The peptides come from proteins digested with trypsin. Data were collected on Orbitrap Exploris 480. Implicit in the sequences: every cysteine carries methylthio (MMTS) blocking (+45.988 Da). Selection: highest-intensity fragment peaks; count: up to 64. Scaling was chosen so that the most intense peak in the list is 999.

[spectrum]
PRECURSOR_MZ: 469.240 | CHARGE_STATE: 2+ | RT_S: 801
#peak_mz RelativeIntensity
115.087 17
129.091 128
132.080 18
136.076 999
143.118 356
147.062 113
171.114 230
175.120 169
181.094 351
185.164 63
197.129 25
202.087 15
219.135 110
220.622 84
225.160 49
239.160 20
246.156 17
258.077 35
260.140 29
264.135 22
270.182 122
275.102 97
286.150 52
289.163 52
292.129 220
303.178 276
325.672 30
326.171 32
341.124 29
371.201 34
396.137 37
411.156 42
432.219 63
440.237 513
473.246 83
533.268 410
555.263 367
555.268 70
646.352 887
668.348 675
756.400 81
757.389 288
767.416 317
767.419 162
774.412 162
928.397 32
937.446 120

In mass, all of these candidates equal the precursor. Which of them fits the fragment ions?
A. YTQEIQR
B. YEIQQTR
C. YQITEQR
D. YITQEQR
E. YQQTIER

Answer: C
Ion types: b and y; matched: 3 for A, 2 for B, 7 for C, 4 for D and 4 for E.

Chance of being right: 99%
Fragment matches:
175.120	y1+ +R
303.178	y2+ +Q
432.219	y3+ +E
533.268	y4+ +T
646.352	y5+ +I
774.412	y6+ +Q
292.129	b2+ +YQ
286.150	y2-NH3+
756.400	y6-H2O+
757.389	y6-NH3+
275.102	b2-NH3+
264.135	a2+
136.076	Imm-Y
Likely co-fragmented peptide: GLVLDHGAR, charge 2, m/z 469.26; its peaks: b2+ 171.114, y2+ 246.156, b3+ 270.182, y4+ 440.237, y5+ 555.263, y6+ 668.348, y7+ 767.416